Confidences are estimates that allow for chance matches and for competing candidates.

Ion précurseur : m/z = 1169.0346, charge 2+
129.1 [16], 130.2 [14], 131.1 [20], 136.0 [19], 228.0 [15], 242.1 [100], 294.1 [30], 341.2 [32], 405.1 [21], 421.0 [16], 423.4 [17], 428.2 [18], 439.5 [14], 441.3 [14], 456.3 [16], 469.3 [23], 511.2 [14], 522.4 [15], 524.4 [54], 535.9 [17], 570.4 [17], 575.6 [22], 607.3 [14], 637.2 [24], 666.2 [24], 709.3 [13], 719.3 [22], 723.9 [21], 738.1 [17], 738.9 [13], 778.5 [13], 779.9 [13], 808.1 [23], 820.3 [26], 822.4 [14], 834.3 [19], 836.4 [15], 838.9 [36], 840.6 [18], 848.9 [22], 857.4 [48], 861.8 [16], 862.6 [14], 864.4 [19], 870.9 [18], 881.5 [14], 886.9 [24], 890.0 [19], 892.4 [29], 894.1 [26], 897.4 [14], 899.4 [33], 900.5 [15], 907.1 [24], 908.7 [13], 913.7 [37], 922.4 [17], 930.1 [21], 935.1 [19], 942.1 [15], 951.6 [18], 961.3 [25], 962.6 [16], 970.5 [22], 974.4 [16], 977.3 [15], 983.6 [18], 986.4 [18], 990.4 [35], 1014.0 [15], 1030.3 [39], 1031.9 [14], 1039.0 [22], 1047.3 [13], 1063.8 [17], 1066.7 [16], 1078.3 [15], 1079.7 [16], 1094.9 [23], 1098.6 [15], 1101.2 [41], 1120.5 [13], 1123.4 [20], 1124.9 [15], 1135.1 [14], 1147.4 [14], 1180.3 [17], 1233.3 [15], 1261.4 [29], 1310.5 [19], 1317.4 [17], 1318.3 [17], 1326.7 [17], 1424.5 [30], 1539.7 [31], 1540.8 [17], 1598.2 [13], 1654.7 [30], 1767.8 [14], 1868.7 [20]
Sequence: LQVQTLDDYC[Carbamidomethyl]DEYGITEFK
Confidence in the match: 99%
Modifications: carbamidomethylation on C10
Monoisotopic mass: 2336.0518 Da
Precursor mass error: +1.2 ppm
Bond coverage: 15 of 18
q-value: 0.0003
Precursor neutral mass: 2336.055 Da
Labelled peaks: 242.1 b2, 524.4 y4, 857.4 y7, 1101.2 y9, 913.7 b8, 341.2 b3, 1539.7 y12, 1654.7 y13, 294.1 y2, 1424.5 y11, 1261.4 y10, 666.2 b6-NH3, 637.2 y5, 469.3 b4, 405.1 y3-H2O, 1868.7 y15, 136.0 Y immonium, 935.1 y15++, 986.4 y8, 423.4 y3, 570.4 b5, 1540.8 y12 iso1, 129.1 y1-H2O, 1767.8 y14, 441.3 a4

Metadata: Digestion enzyme: trypsin. Tandem mass spectra were obtained on Orbitrap Fusion by means of HCD fragmentation. Fragment masses are of low resolution, good to about 0.5 m/z.